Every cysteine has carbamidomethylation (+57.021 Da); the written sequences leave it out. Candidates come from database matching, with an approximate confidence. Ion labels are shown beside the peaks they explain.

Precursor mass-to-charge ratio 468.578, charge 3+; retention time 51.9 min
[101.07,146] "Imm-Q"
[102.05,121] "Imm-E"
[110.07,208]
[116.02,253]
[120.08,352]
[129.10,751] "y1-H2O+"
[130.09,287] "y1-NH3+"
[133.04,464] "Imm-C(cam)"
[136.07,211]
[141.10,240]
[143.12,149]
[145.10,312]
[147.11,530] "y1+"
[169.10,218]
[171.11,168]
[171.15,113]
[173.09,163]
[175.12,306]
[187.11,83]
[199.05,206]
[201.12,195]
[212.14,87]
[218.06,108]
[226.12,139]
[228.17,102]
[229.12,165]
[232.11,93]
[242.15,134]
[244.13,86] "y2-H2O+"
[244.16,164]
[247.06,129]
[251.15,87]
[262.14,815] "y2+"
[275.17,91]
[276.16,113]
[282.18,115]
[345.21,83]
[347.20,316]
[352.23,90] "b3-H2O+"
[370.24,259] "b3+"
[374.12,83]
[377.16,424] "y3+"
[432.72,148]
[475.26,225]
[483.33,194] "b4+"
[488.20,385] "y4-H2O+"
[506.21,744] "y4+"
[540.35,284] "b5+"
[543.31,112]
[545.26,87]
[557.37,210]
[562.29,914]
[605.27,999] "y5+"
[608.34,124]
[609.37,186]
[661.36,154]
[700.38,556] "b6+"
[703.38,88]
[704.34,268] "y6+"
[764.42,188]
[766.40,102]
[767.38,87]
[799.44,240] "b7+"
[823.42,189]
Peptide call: KLQIGCVVEDDK
Certainty: 99%
Elemental formula: C59H102N16O21S | Bond coverage: 9 of 11 | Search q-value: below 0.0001

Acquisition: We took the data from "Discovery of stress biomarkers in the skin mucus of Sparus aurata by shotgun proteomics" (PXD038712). The sample under study is from Sparus aurata. Sample details: material: skin mucus; treatment: hypoxia. The peptides come from proteins digested with trypsin. Spectrometer: Q Exactive.